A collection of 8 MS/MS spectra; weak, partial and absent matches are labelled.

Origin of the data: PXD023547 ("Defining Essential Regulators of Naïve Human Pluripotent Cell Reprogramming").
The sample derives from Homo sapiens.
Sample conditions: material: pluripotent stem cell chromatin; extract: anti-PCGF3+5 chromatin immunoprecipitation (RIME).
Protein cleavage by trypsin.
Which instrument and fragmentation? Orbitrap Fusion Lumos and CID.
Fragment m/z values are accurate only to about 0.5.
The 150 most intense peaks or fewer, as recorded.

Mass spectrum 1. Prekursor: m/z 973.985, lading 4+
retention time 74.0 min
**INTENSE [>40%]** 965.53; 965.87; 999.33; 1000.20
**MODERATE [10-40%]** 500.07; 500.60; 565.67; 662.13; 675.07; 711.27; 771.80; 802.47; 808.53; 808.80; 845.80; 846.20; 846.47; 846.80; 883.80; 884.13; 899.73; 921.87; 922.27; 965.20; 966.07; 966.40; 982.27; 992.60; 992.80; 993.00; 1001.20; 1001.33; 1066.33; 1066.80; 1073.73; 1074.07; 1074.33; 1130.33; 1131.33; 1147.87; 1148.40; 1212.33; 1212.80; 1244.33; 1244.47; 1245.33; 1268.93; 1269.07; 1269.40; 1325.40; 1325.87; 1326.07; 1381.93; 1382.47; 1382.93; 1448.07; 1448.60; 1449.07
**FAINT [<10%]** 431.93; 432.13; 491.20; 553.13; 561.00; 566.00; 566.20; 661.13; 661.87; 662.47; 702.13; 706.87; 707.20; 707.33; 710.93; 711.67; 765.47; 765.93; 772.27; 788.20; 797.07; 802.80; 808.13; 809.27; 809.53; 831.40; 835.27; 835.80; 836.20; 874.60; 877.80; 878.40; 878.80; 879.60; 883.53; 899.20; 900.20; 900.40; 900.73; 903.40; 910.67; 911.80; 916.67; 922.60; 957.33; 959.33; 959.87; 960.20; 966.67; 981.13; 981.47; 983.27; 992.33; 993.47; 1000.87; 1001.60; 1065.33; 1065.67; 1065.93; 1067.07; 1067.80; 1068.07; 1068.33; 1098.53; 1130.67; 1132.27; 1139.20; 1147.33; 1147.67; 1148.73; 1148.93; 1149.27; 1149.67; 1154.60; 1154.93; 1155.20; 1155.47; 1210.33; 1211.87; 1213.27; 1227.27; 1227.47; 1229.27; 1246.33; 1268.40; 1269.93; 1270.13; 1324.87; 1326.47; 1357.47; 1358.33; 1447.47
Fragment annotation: 432.13 (y3 +EQR); 999.33 (y8); 1130.33 (y9 +M); 1244.47 (y10 +N); 900.20 (b10^2+); 992.80 (b12^2+ +NA); 1066.33 (b13^2+ +F); 1147.87 (b14^2+ +Y); 1212.33 (b15^2+ +E); 1268.93 (b16^2+ +I); 1325.40 (b17^2+ +L); 1382.47 (b18^2+ +N); 1000.20 (y8 iso1)
Assignment: (tmtpro)-ADN(deam)NFNK(tmtpro)EQQNAFYEILNMPNLNEEQR
Certainty: 25%
Other candidates: (tmtpro)-ADNN(deam)FNK(tmtpro)EQQNAFYEILNMPNLNEEQR, 25%; (tmtpro)-ADNNFN(deam)K(tmtpro)EQQNAFYEILNMPNLNEEQR, 25%; (tmtpro)-ADNNFNK(tmtpro)EQQN(deam)AFYEILNMPNLNEEQR, 5%

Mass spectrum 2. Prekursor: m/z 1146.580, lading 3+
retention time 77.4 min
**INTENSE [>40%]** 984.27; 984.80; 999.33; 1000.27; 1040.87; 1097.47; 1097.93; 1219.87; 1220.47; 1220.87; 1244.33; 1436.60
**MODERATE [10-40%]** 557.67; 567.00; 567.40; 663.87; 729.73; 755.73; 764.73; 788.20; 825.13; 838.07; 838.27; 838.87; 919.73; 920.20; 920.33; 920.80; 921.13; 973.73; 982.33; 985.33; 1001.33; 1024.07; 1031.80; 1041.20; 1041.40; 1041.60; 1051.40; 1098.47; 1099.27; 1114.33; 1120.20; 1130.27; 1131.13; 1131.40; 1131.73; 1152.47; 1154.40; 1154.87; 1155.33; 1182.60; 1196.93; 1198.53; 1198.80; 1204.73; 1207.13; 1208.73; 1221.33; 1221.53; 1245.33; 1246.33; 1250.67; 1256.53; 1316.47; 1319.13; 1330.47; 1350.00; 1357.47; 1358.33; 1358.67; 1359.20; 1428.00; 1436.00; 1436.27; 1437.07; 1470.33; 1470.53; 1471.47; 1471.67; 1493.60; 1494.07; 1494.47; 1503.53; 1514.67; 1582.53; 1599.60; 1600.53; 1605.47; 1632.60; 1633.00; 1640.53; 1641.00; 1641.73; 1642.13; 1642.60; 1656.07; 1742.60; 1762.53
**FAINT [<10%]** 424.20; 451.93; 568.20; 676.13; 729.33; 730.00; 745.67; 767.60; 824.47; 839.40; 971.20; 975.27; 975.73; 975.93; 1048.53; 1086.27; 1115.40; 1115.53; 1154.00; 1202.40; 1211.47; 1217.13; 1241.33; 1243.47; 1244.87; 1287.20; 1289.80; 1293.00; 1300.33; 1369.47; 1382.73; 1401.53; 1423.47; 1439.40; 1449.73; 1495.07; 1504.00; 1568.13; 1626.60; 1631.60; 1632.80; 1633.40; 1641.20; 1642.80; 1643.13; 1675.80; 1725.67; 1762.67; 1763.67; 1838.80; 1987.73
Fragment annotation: 788.20 (y6); 1130.27 (y9 +MPN); 1244.33 (y10 +N); 1357.47 (y11 +L); 1470.53 (y12 +I); 1599.60 (y13 +E); 1762.53 (y14 +Y); 1436.60 (y21^2+); 1493.60 (y22^2+ +N(deam)); 451.93 (b1 +(tmtpro)-F); 567.00 (b2 +N(deam)); 1114.33 (b4 +K(tmtpro)D); 557.67 (b4^2+); 729.33 (b7^2+ +QQS); 764.73 (b8^2+ +A); 1675.80 (b9 +F); 838.27 (b9^2+); 1838.80 (b10 +Y); 919.73 (b10^2+); 984.27 (b11^2+ +E); 1040.87 (b12^2+ +I); 1097.47 (b13^2+ +L); 1154.87 (b14^2+ +N); 1503.53 (b20^2+); 1568.13 (b21^2+ +E); 424.20 (a1); 999.33 (y8 or b3); 1219.87 (y20^2+ or b15^2+); 1115.40 (b4 iso1); 1131.13 (y9 iso1); 1358.33 (y11 iso1); 1471.47 (y12 iso1); 1600.53 (y13 iso1)
Assignment: (tmtpro)-FN(deam)K(tmtpro)DQQSAFYEILNMPNLNEEQR
Certainty: 80%
Other candidates: (tmtpro)-FNK(tmtpro)DQ(deam)QSAFYEILNMPNLNEEQR, 5%
Protein match: Immunoglobulin G-binding protein A (spa, P38507) | Position in protein: 100-122

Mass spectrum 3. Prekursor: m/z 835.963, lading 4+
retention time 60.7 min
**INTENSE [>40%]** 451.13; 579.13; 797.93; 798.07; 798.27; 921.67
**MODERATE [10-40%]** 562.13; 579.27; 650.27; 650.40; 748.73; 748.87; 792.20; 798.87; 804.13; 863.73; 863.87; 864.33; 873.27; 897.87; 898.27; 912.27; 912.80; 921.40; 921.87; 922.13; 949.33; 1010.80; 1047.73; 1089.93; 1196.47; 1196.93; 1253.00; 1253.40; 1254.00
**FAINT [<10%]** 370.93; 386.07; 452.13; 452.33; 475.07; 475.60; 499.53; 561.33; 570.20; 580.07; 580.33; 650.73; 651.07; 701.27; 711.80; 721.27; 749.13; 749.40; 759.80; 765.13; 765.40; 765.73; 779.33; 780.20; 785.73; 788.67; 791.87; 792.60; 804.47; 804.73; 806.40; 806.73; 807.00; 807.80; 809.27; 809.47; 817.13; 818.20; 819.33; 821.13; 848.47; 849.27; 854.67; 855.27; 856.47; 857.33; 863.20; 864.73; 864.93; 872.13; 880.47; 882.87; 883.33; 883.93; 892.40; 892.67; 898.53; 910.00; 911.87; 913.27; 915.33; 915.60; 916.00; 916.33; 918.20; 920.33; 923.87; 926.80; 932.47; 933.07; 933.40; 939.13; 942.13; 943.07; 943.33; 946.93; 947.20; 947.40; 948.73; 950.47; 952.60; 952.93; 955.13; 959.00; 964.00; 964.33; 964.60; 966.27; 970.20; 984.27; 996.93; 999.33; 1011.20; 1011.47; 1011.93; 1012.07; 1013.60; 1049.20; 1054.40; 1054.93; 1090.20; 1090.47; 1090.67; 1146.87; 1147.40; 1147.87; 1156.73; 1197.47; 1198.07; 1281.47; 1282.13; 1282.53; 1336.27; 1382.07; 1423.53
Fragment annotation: 451.13 (y1 +K(tmtpro)); 579.13 (y2 +Q); 650.40 (y3 +A); 779.33 (y4 +E); 949.33 (y6 +LG); 864.33 (b5); 748.87 (b8^2+ +SLK(tmtpro)); 863.87 (b10^2+ +DD); 912.27 (b11^2+ +P); 1010.80 (b13^2+ +S(-h2o)Q); 1089.93 (b15^2+ +SA); 1196.47 (b17^2+ +NV); 1253.00 (b18^2+ +L); 856.47 (y14-18^2+); 759.80 (y12^2+ or y16^3+); 452.13 (y1 iso1); 950.47 (y6 iso1)
Assignment: (tmtpro)-NGFIQSLK(tmtpro)DDPS(-h2o)QSANVLGEAQK(tmtpro)
Certainty: 60%
Other candidates: (tmtpro)-NGFIQSLK(tmtpro)DDPSQS(-h2o)ANVLGEAQK(tmtpro), 25%
Protein match: Immunoglobulin G-binding protein A (spa, P38507) | Position in protein: 62-84

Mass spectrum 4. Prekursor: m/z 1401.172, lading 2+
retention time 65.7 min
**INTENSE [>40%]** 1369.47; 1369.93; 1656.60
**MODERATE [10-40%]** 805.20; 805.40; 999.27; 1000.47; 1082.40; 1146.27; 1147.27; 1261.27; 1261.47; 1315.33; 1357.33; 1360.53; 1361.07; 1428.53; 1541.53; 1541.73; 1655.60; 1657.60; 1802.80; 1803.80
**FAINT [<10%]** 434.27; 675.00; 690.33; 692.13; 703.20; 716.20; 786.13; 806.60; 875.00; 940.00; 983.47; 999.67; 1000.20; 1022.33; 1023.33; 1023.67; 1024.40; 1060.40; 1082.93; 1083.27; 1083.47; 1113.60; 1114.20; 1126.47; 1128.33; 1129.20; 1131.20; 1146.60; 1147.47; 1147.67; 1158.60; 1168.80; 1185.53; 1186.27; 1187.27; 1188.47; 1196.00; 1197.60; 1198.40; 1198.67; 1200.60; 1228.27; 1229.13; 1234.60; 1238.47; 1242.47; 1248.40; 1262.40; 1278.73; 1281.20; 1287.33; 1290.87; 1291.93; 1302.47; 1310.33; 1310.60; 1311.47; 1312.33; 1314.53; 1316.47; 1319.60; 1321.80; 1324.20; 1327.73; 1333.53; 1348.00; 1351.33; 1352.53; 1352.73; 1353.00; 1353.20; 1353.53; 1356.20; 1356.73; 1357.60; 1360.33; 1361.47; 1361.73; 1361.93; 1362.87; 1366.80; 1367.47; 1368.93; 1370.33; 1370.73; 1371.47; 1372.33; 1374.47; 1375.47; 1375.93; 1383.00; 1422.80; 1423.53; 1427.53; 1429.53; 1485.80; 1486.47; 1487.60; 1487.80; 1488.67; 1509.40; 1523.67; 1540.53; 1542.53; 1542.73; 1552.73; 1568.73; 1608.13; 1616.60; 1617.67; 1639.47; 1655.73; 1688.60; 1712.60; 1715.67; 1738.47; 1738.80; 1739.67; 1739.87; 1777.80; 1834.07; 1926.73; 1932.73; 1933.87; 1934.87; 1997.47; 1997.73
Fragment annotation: 675.00 (y5); 999.27 (y8 +PNL); 1146.27 (y9 +M(ox)); 1486.47 (y12 +ILN); 690.33 (b3 +(tmtpro)-EQQ); 805.40 (b4 +N(deam)); 1023.33 (b6 +AF); 1186.27 (b7 +Y); 1315.33 (b8 +E); 1428.53 (b9 +I); 1541.53 (b10 +L); 1655.60 (b11 +N); 1802.80 (b12 +M(ox)); 1128.33 (y9-18); 1242.47 (y10-18); 1523.67 (b10-18); 1287.33 (a8); 1187.27 (b7 iso1); 1316.47 (b8 iso1); 1429.53 (b9 iso1)
Assignment: (tmtpro)-EQQN(deam)AFYEILNM(ox)PNLNEEQR
Certainty: 40%
Other candidates: (tmtpro)-EQQNAFYEILN(deam)M(ox)PNLNEEQR, 35%

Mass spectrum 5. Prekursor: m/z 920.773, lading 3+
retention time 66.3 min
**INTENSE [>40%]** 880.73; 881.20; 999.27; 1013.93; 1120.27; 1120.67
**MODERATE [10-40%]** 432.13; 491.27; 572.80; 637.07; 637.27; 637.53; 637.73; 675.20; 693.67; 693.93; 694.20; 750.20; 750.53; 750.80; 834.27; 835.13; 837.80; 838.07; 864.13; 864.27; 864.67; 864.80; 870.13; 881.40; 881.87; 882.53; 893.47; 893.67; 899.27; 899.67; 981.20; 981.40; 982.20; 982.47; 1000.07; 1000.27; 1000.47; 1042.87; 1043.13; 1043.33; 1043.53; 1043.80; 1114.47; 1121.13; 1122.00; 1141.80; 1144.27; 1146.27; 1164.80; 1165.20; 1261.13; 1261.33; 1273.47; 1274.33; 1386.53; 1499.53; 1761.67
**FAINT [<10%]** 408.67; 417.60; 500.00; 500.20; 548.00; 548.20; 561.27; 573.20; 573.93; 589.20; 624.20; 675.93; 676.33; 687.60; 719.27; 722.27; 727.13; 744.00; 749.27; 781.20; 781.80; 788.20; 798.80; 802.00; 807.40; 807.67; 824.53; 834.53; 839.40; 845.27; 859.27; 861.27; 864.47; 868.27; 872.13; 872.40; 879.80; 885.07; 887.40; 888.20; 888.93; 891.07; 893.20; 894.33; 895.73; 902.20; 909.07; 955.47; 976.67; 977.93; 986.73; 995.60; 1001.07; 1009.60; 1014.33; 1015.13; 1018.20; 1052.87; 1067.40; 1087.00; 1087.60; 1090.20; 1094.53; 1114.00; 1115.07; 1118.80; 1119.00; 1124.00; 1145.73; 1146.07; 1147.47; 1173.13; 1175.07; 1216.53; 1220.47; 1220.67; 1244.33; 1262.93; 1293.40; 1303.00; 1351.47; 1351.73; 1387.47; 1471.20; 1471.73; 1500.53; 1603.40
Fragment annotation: 432.13 (y3 +EQR); 561.27 (y4 +E); 675.20 (y5 +N); 788.20 (y6 +L); 902.20 (y7 +N); 1146.27 (y9 +M(ox)P); 1261.33 (y10 +N(deam)); 1042.87 (y17^2+); 548.20 (b2 +(tmtpro)-DQ); 834.27 (b5 +QSA); 981.40 (b6 +F); 1273.47 (b8 +YE); 1386.53 (b9 +I); 693.93 (b9^2+); 750.20 (b10^2+ +L); 1761.67 (b12 +N(deam)M(ox)); 881.20 (b12^2+); 1043.53 (b15^2+ +PNL); 1165.20 (b17^2+ +NE); 999.27 (y8 or y16^2+); 1147.47 (y9 iso1); 1274.33 (b8 iso1); 1387.47 (b9 iso1)
Assignment: (tmtpro)-DQQSAFYEILN(deam)M(ox)PNLNEEQR
Certainty: 95%
Other candidates: none found
Molecular formula: C112[13C]7H183N29[15N]2O42S | Share of listed intensity explained: 25% | Protein match: Immunoglobulin G-binding protein A (spa, P38507) | Position in protein: 103-122

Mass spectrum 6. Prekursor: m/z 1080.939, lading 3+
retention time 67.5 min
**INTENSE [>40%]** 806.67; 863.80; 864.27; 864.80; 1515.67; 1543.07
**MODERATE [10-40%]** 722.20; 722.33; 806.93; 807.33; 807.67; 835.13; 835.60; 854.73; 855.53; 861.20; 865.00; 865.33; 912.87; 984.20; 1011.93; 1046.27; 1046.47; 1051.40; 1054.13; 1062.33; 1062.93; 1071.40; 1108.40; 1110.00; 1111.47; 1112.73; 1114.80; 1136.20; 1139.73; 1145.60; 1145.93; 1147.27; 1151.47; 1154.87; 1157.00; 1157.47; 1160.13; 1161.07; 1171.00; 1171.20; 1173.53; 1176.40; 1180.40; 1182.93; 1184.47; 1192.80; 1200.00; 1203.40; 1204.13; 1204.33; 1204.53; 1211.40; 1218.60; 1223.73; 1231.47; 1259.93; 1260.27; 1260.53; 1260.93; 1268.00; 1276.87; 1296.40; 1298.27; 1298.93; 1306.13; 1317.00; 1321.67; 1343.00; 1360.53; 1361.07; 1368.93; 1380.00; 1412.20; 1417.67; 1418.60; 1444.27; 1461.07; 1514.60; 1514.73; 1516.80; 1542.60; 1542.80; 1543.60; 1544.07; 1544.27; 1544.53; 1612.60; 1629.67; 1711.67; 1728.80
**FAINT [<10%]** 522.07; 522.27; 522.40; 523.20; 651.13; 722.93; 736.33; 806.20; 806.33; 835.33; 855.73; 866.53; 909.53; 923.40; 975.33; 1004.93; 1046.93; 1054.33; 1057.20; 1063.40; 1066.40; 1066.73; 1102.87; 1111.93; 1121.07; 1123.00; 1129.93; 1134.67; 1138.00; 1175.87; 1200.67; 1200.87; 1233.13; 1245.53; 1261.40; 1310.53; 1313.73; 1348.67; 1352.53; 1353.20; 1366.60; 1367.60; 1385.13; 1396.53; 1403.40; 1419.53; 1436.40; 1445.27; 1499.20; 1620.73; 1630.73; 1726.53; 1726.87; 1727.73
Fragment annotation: 522.07 (y2 +AK(tmtpro)); 651.13 (y3 +E); 722.33 (y4 +A); 835.33 (y5 +L); 1062.33 (y7 +NL); 1417.67 (y11); 1514.60 (y12 +P); 1629.67 (y13 +D); 1145.60 (y16^2+ +LK(tmtpro)D); 736.33 (b4); 864.27 (b5 +Q); 1726.87 (b10); 863.80 (b10^2+); 1054.33 (b14^2+); 1260.27 (b18^2+); 1313.73 (y10-17); 923.40 (a6); 1630.73 (y13 iso1); 1727.73 (b10 iso1)
Assignment: (tmtpro)-NGFIQSLK(tmtpro)DDPSQS(-h2o)ANLLAEAK(tmtpro)
Certainty: 45%
Other candidates: (tmtpro)-NGFIQSLK(tmtpro)DDPS(-h2o)QSANLLAEAK(tmtpro), 40%
Protein match: Immunoglobulin G-binding protein A (spa, P38507)

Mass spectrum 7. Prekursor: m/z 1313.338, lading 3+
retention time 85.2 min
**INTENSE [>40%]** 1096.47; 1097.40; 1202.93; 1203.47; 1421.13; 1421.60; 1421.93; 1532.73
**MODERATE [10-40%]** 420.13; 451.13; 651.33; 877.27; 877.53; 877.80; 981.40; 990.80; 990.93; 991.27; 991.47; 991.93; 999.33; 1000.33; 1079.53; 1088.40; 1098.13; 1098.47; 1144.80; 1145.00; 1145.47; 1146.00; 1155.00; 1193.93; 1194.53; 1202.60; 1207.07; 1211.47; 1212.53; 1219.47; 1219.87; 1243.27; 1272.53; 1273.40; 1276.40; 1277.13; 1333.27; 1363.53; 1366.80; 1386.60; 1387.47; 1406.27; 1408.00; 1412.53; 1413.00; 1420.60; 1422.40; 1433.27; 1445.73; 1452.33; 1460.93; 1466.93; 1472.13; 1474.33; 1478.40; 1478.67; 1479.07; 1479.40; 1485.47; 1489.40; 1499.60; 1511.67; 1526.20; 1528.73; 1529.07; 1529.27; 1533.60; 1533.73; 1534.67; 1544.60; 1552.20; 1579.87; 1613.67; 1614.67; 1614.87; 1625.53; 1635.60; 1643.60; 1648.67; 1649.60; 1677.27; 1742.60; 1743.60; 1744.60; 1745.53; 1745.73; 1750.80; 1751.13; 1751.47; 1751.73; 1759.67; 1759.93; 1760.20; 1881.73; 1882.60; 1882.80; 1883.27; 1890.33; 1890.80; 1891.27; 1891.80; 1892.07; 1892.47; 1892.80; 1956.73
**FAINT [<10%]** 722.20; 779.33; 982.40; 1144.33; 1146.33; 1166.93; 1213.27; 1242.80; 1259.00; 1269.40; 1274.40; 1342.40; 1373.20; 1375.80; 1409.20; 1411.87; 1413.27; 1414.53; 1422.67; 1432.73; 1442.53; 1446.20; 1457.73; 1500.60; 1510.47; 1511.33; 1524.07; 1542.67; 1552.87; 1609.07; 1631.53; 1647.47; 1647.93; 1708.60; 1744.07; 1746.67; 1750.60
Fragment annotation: none made
Assignment: no confident match

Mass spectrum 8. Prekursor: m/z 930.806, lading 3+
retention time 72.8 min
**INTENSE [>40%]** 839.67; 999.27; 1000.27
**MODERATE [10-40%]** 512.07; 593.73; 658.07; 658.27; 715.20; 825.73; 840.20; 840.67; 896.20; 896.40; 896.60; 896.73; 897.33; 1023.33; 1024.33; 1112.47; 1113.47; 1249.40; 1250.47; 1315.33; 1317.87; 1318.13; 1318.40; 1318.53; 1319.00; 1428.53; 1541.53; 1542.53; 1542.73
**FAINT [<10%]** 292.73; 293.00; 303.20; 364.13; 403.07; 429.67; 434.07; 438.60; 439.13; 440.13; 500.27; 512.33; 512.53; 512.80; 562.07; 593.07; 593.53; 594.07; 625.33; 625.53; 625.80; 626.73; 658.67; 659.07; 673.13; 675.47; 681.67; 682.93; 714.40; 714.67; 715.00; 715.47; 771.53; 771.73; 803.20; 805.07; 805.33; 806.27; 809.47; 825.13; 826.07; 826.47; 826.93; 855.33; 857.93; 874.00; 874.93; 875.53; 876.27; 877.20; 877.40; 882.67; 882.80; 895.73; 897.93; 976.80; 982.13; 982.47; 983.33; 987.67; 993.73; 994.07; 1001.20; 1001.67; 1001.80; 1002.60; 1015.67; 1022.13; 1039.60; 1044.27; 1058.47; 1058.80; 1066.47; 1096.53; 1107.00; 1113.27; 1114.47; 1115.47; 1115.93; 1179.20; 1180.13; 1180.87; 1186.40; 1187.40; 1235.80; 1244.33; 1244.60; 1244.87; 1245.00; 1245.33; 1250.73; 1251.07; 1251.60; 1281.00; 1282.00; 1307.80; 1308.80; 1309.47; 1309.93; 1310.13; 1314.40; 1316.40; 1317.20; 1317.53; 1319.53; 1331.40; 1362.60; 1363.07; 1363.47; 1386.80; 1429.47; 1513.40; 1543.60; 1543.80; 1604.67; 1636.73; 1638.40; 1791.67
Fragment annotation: 999.27 (y8); 1112.47 (y9 +L); 1249.40 (y10 +H); 1362.60 (y11 +L); 681.67 (y11^2+); 1604.67 (y13 +EI); 434.07 (b1 +(tmtpro)-E); 876.27 (b5); 1023.33 (b6 +F); 512.07 (b6^2+); 1186.40 (b7 +Y); 593.73 (b7^2+); 1315.33 (b8 +E); 658.27 (b8^2+); 1428.53 (b9 +I); 1541.53 (b10 +L); 839.67 (b11^2+ +H); 1791.67 (b12 +L); 896.73 (b12^2+); 1001.80 (b14^2+ +PN); 1244.87 (b18^2+); 658.07 (y5-17); 877.20 (b5 iso1); 1000.27 (y8 iso1); 1024.33 (b6 iso1); 1113.27 (y9 iso1); 1187.40 (b7 iso1); 1250.47 (y10 iso1); 1316.40 (b8 iso1); 1429.47 (b9 iso1); 1542.53 (b10 iso1)
Assignment: (tmtpro)-EQ(deam)QNAFYEILHLPNLNEEQR
Certainty: 60%
Other candidates: (tmtpro)-EQQN(deam)AFYEILHLPNLNEEQR, 30%; (tmtpro)-EQQ(deam)NAFYEILHLPNLNEEQR, 10%
Protein match: Immunoglobulin G-binding protein A (spa, P38507) | Position in protein: 219-238